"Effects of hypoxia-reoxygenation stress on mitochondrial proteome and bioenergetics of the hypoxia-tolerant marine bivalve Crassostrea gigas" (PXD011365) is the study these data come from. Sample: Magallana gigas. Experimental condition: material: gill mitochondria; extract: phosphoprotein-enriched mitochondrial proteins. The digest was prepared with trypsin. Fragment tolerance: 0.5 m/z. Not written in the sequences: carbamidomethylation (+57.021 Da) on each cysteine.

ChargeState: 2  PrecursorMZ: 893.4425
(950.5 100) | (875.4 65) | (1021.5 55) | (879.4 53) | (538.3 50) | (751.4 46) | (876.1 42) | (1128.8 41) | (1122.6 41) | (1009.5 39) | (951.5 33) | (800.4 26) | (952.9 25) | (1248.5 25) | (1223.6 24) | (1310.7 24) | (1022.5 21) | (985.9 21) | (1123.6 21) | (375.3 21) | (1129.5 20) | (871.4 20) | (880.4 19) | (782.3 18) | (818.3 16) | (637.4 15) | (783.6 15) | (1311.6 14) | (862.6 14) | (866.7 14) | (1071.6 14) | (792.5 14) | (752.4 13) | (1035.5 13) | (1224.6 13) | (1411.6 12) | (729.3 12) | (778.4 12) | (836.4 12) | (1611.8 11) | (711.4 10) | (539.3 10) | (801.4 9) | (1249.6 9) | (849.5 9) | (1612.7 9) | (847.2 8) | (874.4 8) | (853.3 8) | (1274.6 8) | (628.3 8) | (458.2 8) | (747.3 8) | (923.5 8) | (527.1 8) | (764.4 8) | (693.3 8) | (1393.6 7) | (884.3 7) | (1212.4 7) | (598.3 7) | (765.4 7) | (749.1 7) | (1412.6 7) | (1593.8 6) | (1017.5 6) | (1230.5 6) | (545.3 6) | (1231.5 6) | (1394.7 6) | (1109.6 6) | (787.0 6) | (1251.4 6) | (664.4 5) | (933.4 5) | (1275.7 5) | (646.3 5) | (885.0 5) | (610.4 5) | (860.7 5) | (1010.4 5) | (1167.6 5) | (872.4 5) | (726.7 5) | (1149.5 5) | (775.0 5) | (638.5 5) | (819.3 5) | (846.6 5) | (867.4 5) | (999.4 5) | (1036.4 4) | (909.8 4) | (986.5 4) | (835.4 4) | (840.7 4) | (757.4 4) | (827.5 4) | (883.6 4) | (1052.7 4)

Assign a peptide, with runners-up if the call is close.
TTSWSTTAAQNVYSLR - 99%

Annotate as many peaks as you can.
375.3 [y3]; 458.2 [b4-18]; 538.3 [y4]; 539.3 [y4 isotope]; 545.3 [b5-18]; 637.4 [y5]; 638.5 [y5 isotope]; 646.3 [b6-18]; 747.3 [b7-18]; 751.4 [y6]; 752.4 [y6 isotope]; 792.5 [y14(2+)]; 818.3 [b8-18]; 819.3 [b8-18 isotope]; 836.4 [b8]; 879.4 [y7]; 880.4 [y7 isotope]; 933.4 [y8-17]; 950.5 [y8]; 951.5 [y8 isotope]; 1017.5 [b10-18]; 1021.5 [y9]; 1022.5 [y9 isotope]; 1035.5 [b10]; 1036.4 [b10 isotope]; 1122.6 [y10]; 1123.6 [y10 isotope]; 1149.5 [b11]; 1223.6 [y11]; 1224.6 [y11 isotope]; 1230.5 [b12-18]; 1248.5 [b12]; 1249.6 [b12 isotope]; 1310.7 [y12]; 1311.6 [y12 isotope]; 1393.6 [b13-18]; 1411.6 [b13]; 1412.6 [b13 isotope]; 1593.8 [b15-18]; 1611.8 [b15]; 1612.7 [b15 isotope]

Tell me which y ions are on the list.
y3, y4, y5, y6, y7, y8, y9, y10, y11, y12 and y14.

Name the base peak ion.
The ion observed at m/z 950.5 is y8. It represents the last 8 residues (AQNVYSLR), charge 1+.